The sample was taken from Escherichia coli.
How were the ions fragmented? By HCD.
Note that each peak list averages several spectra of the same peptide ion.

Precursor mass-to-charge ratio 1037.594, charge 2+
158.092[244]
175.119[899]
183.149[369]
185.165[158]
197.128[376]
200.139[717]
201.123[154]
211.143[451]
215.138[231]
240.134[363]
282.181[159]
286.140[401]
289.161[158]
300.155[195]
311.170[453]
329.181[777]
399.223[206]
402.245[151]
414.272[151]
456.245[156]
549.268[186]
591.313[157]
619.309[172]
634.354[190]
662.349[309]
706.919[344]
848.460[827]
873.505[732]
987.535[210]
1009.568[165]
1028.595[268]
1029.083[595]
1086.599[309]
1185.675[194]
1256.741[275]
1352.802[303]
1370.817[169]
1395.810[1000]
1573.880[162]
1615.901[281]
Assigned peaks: 175.119 is y1, 289.161 is y3, 402.245 is y4, 848.460 is y8, 706.919 is y13++, 873.505 is y16++, 200.139 is b2, 329.181 is b3, 662.349 is b6, 1573.880 is b14, 158.092 is y1-NH3, 987.535 is y9-NH3, 1086.599 is y10-NH3, 1185.675 is y11-NH3, 1395.810 is y13-NH3, 1615.901 is y15-NH3, 311.170 is b3-H2O, 634.354 is a6, 1028.595 is precursor-H2O++, 1029.083 is precursor-NH3++, 183.149 is int PL-CO, 211.143 is int PL, 300.155 is int EIG
First choice: AKEIGYPLVVRPSYVLGGR [0.90]
Theoretical neutral mass: 2073.1735 Da
Explained intensity: 72%
Bonds covered: 8 of 18
Protein match: Carbamoyl phosphate synthase large chain (carB, P00968)
Residues: 705-723
Residues whose order the peaks leave open: A1-K2, I4-Y6, P7-R11, P12-Y14